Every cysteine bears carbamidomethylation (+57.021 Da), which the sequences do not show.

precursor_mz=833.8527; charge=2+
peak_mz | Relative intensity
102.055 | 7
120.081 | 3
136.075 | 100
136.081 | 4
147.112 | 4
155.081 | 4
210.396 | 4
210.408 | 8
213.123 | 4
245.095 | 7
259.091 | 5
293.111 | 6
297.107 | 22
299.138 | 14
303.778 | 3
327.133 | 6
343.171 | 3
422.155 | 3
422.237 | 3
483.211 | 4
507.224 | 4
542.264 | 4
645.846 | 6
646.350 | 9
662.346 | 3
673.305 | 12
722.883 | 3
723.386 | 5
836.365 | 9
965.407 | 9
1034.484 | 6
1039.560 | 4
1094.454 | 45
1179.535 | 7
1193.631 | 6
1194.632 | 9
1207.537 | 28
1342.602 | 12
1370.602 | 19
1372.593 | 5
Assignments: 297.107 y2 +YD; 343.171 b3 +RAD; 542.264 b5 +QA; 673.305 b6 +M; 836.365 b7 +Y; 965.407 b8 +E; 483.211 b8^2+; 1094.454 b9 +E; 1207.537 b10 +L; 1370.602 b11 +Y; 1179.535 a10; 1342.602 a11; 259.091 int EE; 293.111 int YE; 299.138 int YY-CO; 327.133 int YY; 422.155 int YEE; 102.055 immonium E; 136.075 immonium Y
ID: RADQAMYEELYYD (0.99)
Formula: C73H103N17O26S
Calculated monoisotopic mass: 1665.6981 Da
Precursor mass error: -4.3 ppm
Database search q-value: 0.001
Source protein: DELTA-actitoxin-Afr1c (A0A515MEN7)
Precursor neutral mass: 1665.691 Da
Cleavage: one end was not made by the enzyme
Stretches of unproven order: R1-D3, Q4-A5, Y12-D13

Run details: The specimen is from Actinia fragacea. Cleaved with trypsin. Run on Q Exactive HF, fragmented with HCD.